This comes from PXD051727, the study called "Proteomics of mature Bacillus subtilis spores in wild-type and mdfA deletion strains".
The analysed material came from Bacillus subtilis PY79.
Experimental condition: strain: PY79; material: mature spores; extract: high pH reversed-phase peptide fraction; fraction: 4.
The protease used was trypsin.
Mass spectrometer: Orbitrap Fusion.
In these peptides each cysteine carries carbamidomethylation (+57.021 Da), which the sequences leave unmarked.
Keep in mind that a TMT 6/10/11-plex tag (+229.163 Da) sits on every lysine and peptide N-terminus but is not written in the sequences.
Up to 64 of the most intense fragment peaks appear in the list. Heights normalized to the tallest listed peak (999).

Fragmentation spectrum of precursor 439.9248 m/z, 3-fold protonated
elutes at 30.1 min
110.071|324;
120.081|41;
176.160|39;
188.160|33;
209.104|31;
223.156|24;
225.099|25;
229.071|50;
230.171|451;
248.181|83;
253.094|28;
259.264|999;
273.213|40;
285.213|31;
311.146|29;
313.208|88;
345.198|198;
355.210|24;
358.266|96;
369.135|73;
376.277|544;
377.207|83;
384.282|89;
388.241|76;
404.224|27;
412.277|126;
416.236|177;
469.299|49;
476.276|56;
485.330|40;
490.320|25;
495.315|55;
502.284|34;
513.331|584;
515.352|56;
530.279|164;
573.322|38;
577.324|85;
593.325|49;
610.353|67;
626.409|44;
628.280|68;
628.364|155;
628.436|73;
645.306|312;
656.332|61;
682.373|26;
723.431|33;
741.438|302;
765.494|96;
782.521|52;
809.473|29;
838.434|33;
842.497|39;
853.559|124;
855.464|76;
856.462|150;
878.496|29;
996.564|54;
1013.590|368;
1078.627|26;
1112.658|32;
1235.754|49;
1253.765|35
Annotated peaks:
| m/z | ion |
|---|---|
| 376.277 | y1 |
| 513.331 | y2 |
| 628.364 | y3 |
| 842.497 | y5 |
| 377.207 | b1 |
| 476.276 | b2 |
| 577.324 | b3 |
| 358.266 | y1-H2O |
| 610.353 | y3-H2O |
| 723.431 | y4-H2O |
| 412.277 | b2-CH4SO |
| 626.409 | b4-CH4SO |
| 741.438 | b5-CH4SO |
| 878.496 | b6-CH4SO |
| 110.071 | imm. H |
| 230.171 | whole tag |
Best match: M[Oxidation]VTLDHK
Reliability: 99%
Mass error: -0.2 ppm
Backbone bonds with an ion: 6 of 6
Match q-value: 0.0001
Protein: GTP pyrophosphokinase (relA, O54408)
Species: Bacillus subtilis
Precursor neutral mass: 1316.753 Da